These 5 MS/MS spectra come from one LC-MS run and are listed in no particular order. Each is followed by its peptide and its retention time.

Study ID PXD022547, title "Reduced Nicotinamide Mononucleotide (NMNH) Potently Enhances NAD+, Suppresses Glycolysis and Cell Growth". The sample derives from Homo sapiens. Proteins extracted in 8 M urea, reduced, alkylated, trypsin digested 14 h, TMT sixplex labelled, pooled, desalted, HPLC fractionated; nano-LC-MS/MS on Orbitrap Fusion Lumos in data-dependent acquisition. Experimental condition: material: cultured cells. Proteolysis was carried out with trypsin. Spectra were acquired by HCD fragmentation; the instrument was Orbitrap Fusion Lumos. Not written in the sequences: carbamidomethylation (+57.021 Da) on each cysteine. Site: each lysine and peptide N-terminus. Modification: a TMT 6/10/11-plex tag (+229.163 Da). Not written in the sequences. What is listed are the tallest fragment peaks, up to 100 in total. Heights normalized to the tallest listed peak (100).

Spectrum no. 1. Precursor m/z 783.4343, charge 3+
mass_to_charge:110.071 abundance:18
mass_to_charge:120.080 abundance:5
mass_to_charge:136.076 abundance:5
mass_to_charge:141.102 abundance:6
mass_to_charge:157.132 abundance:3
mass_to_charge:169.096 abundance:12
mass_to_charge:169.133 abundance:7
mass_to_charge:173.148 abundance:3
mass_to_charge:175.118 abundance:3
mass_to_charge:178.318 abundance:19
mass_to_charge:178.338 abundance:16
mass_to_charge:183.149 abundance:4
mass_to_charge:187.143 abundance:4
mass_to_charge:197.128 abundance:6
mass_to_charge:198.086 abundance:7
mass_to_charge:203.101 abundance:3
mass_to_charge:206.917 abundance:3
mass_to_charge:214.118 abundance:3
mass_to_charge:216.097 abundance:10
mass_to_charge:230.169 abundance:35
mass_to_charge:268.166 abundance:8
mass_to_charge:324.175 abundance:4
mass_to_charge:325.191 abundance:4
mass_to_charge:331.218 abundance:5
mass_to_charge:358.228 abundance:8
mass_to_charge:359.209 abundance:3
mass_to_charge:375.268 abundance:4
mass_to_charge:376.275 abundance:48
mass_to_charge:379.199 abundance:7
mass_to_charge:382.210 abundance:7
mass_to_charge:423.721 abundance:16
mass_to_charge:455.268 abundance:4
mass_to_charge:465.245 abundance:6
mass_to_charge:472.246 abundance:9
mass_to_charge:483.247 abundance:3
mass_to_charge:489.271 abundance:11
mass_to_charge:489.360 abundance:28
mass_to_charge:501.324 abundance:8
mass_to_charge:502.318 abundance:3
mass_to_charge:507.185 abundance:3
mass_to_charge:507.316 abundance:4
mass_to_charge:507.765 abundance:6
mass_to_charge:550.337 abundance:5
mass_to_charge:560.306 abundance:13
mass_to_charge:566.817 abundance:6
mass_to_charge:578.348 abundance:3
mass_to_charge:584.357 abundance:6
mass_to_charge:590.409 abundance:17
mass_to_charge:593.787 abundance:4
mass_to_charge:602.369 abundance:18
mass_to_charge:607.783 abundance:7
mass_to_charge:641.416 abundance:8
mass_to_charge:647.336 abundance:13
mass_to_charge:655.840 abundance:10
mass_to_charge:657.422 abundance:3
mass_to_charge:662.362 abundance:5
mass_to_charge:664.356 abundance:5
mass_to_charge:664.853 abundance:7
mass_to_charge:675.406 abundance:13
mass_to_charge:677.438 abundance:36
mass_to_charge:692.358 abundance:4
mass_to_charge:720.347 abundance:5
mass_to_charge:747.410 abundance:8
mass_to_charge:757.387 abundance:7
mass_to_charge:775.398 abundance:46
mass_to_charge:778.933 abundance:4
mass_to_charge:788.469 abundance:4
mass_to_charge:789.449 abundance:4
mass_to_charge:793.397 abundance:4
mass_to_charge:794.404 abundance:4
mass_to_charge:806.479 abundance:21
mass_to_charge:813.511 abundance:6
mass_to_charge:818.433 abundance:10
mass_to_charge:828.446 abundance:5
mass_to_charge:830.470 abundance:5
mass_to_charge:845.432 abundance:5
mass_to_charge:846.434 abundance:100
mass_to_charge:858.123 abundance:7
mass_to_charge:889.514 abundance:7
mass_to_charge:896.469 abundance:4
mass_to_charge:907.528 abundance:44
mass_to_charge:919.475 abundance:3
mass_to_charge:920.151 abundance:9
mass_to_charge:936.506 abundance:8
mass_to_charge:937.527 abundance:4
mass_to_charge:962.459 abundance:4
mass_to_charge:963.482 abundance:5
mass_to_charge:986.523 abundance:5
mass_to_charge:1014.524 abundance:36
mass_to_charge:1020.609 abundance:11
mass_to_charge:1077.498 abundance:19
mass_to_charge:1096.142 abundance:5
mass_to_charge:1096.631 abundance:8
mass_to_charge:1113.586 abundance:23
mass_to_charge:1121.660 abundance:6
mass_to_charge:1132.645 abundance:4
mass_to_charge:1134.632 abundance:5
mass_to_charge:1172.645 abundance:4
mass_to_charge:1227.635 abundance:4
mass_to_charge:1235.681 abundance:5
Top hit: QMASQAPAVNTLTESTLK (99%)
Annotation: internal-AP-CO at 141.102 | internal-AP at 169.096 | internal-SQ-H2O at 198.086 | internal-VN at 214.118 | internal-SQ at 216.097 | whole tag at 230.169 | internal-PAV at 268.166 | b1 at 358.228 | y1 at 376.275 | internal-PAVN at 382.210 | b2-NH3 at 472.246 | b2 at 489.271 | y2 at 489.360 | b3 at 560.306 | y3 at 590.409 | b4 at 647.336 | y17 3+ at 664.356 | y4 at 677.438 | b5-H2O at 757.387 | b5 at 775.398 | y13-NH3 2+ at 778.933 | y5-H2O at 788.469 | y5-NH3 at 789.449 | y5 at 806.479 | a6 at 818.433 | b6 at 846.434 | y6-H2O at 889.514 | y6 at 907.528 | a8 at 986.523 | b8 at 1014.524 | y7 at 1020.609 | b9 at 1113.586 | y8 at 1121.660 | b10 at 1227.635
Eluted at 62.6 min

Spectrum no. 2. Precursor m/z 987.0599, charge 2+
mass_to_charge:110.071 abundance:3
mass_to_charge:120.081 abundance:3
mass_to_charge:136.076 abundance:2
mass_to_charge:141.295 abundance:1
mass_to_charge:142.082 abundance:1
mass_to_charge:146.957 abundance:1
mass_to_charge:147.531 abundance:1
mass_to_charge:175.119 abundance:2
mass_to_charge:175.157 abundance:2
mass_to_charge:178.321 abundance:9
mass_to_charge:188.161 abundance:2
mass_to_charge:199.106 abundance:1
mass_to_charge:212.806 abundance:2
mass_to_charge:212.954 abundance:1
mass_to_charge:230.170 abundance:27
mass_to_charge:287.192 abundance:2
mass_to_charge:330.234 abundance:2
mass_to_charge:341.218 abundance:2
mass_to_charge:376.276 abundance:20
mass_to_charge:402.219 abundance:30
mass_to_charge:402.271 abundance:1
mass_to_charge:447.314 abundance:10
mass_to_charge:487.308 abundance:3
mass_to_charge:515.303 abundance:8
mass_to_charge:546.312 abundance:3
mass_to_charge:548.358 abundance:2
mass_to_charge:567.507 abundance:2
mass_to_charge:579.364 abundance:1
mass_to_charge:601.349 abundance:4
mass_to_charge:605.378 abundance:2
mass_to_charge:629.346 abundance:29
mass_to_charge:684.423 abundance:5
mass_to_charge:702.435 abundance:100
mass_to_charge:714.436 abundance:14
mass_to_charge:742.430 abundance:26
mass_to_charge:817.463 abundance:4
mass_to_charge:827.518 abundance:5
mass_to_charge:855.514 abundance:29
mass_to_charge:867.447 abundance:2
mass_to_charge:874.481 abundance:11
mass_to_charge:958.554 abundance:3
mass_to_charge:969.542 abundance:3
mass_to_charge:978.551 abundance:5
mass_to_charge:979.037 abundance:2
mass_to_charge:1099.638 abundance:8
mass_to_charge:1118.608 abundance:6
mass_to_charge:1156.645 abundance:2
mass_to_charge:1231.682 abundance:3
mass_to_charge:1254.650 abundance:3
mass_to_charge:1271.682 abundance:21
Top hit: GDINLLMLGDPGTAK (99%)
Annotation: whole tag at 230.170 | b1 at 287.192 | internal-INL at 341.218 | y1 at 376.276 | b2 at 402.219 | y2 at 447.314 | a3 at 487.308 | b3 at 515.303 | y3 at 548.358 | a4 at 601.349 | y4 at 605.378 | b4 at 629.346 | y5-H2O at 684.423 | y5 at 702.435 | a5 at 714.436 | b5 at 742.430 | y6 at 817.463 | a6 at 827.518 | b6 at 855.514 | y7 at 874.481 | parent-NH3 2+ at 978.551 | b8 at 1099.638 | y9 at 1118.608 | y10 at 1231.682 | b10-NH3 at 1254.650 | b10 at 1271.682
Eluted at 83.6 min

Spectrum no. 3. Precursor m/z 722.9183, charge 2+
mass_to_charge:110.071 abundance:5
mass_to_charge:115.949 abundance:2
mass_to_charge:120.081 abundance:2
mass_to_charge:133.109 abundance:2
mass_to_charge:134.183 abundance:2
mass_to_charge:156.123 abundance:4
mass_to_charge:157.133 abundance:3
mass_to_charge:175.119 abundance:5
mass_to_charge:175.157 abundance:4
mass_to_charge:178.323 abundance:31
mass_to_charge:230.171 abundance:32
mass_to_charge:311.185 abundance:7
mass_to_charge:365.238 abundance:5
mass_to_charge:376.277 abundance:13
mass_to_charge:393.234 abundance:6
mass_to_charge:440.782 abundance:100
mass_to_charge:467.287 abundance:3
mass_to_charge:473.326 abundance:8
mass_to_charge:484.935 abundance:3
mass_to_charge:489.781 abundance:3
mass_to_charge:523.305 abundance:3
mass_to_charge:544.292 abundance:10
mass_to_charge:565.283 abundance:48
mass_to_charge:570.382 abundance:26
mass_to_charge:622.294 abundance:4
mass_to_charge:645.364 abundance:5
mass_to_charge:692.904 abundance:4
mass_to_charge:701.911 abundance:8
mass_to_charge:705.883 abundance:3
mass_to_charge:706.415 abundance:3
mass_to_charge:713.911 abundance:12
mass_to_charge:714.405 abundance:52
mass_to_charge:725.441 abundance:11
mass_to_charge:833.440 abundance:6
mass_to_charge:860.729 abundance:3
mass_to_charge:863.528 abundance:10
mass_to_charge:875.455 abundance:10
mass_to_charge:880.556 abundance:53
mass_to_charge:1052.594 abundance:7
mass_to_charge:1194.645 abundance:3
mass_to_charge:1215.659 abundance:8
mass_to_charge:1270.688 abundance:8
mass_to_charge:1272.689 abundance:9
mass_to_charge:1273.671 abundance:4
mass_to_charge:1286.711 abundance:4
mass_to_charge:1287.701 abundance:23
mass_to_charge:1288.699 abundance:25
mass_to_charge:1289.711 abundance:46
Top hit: YGDGPRPPK (99%)
Annotation: whole tag at 230.171 | internal-GPR at 311.185 | a1 at 365.238 | y1 at 376.277 | b1 at 393.234 | y6 2+ at 440.782 | y2 at 473.326 | y7-NH3 2+ at 489.781 | b3 at 565.283 | y3 at 570.382 | b4 at 622.294 | parent-H2O 2+ at 713.911 | parent-NH3 2+ at 714.405 | y6-NH3 at 863.528 | b6 at 875.455 | y6 at 880.556 | y8 at 1052.594
Eluted at 28.3 min

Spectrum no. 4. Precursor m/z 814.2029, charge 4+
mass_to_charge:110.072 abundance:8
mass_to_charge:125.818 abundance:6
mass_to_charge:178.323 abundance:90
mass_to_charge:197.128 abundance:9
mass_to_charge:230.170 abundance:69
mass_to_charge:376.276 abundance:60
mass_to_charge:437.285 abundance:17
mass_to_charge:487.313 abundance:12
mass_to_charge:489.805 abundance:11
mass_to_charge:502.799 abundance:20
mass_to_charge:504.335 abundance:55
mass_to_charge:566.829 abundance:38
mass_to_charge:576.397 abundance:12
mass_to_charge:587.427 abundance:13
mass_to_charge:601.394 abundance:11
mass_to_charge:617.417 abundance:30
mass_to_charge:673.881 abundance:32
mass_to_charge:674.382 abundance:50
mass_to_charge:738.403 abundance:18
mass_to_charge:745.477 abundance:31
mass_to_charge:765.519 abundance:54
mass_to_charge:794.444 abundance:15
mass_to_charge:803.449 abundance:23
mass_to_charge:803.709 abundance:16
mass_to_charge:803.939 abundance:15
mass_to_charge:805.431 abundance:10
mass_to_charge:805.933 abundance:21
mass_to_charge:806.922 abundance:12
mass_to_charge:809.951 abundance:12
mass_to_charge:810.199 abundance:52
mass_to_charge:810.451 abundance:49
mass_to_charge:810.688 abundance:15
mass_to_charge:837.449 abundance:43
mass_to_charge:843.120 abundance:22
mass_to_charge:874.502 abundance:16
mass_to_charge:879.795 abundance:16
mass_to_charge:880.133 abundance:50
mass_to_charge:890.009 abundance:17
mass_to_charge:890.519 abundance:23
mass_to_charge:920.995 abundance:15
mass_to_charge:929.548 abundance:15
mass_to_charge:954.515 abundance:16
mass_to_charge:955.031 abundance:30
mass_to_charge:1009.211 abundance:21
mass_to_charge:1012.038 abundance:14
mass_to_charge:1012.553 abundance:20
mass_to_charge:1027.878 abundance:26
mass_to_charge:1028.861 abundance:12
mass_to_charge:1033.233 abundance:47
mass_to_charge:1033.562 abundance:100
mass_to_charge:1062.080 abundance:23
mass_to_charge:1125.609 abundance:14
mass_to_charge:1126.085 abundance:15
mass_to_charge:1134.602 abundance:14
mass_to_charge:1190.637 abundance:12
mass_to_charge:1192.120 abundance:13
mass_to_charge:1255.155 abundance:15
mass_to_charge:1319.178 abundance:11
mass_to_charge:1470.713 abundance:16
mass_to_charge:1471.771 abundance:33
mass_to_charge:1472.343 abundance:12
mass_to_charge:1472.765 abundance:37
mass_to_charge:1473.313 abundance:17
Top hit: GKQTMQVDEHARPQTTLEQLQK (98%)
Annotation: imm. H at 110.072 | whole tag at 230.170 | y1 at 376.276 | b4 2+ at 437.285 | y2-NH3 at 487.313 | b5 2+ at 502.799 | y2 at 504.335 | b6 2+ at 566.829 | y3 at 617.417 | b8 2+ at 673.881 | b8 2+ M+1 at 674.382 | b9 2+ at 738.403 | y4 at 745.477 | b10 2+ at 806.922 | parent-NH3 4+ at 809.951 | b19 3+ at 879.795 | b19 3+ M+1 at 880.133 | y13 2+ at 890.009 | y13 2+ M+1 at 890.519 | y14 2+ at 954.515 | y15 2+ at 1012.038 | y17 2+ at 1125.609 | b17 2+ at 1190.637 | b18 2+ at 1255.155 | b19 2+ at 1319.178
Eluted at 41.7 min

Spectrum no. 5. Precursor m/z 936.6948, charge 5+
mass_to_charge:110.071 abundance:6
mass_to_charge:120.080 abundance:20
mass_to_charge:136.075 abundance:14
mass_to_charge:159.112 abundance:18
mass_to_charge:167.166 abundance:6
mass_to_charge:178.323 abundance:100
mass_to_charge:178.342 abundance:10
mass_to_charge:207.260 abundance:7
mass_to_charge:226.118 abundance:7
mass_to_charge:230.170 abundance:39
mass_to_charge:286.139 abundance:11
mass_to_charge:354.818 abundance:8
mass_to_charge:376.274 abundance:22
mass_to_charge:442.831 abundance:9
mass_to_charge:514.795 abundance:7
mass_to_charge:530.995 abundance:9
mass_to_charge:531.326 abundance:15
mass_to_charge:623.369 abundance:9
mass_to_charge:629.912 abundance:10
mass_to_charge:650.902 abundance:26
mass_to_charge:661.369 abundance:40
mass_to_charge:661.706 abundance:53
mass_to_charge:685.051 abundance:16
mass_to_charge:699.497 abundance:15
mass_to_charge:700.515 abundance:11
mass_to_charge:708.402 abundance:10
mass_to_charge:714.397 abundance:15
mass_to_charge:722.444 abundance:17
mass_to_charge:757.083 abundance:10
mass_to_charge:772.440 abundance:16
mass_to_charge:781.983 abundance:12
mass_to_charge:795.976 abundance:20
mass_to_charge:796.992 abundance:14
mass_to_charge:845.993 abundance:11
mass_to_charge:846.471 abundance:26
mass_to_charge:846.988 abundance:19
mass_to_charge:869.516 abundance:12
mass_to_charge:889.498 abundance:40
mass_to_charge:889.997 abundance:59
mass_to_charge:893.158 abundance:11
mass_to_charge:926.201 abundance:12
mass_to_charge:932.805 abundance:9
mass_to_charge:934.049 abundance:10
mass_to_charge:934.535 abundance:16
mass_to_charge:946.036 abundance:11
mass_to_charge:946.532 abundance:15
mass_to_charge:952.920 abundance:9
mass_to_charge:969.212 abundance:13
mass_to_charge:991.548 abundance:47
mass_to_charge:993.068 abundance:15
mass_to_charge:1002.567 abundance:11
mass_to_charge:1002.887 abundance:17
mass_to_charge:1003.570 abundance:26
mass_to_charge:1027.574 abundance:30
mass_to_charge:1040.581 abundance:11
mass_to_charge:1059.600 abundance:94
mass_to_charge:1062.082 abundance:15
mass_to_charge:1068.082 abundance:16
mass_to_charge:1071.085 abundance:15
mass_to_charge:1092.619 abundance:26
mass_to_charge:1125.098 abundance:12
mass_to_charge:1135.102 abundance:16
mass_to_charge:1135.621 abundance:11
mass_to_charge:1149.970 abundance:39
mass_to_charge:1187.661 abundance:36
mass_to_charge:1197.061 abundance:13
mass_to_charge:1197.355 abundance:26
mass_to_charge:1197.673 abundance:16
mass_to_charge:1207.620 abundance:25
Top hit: KKGQEAGGFFEDASQYDENLSFQDMNLSRPLLK (99%)
Annotation: imm. F at 120.080 | imm. Y at 136.075 | whole tag at 230.170 | y1 at 376.274 | b9 3+ at 530.995 | b9 3+ M+1 at 531.326 | b5 2+ at 629.912 | y9 2+ at 650.902 | b12 3+ at 661.369 | b12 3+ M+1 at 661.706 | b13 3+ at 685.051 | y4 at 699.497 | y10 2+ at 708.402 | b8 2+ at 722.444 | y11 2+ at 772.440 | b9 2+ at 795.976 | y12 2+ at 845.993 | b10 2+ at 869.516 | y13 2+ at 889.498 | y13 2+ M+1 at 889.997 | b11 2+ at 934.049 | y14 2+ at 946.036 | y14 2+ M+1 at 946.532 | b12 2+ at 991.548 | b14-NH3 2+ at 1062.082 | y17 2+ at 1125.098 | b16-NH3 2+ at 1207.620
Eluted at 78.5 min